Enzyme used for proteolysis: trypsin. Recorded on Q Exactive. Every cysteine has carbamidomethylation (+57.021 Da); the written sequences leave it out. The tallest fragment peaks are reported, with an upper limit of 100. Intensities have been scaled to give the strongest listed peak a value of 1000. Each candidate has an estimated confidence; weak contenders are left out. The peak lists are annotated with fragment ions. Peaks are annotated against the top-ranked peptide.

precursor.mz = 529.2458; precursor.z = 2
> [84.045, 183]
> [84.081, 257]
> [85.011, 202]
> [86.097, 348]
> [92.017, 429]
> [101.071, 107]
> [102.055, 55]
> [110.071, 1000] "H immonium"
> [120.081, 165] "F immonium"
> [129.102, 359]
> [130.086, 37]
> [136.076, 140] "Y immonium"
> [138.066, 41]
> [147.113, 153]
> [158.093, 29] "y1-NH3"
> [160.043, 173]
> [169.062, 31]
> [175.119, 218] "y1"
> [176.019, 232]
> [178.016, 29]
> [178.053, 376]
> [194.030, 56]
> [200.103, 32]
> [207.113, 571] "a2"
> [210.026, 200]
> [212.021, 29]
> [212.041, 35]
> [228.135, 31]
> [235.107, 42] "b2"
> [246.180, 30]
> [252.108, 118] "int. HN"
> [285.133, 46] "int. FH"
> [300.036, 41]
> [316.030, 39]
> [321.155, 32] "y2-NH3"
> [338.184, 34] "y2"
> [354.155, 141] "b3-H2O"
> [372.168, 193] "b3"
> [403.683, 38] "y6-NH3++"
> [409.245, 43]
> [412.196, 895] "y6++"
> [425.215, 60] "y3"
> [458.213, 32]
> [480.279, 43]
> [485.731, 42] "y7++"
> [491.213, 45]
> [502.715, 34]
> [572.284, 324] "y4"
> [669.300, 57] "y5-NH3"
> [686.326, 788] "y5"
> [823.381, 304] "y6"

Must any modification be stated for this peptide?
Modifications to report: none.

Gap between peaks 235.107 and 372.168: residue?
The separation is 137.061, consistent with histidine (H) at residue mass 137.059.

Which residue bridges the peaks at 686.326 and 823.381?
Gap: 137.055 | Match: histidine (H) | Residue mass: 137.059

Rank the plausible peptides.
SFHNFSYR (prob. 99%)

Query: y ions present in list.
y1, y2, y3, y4, y5, y6 and y7.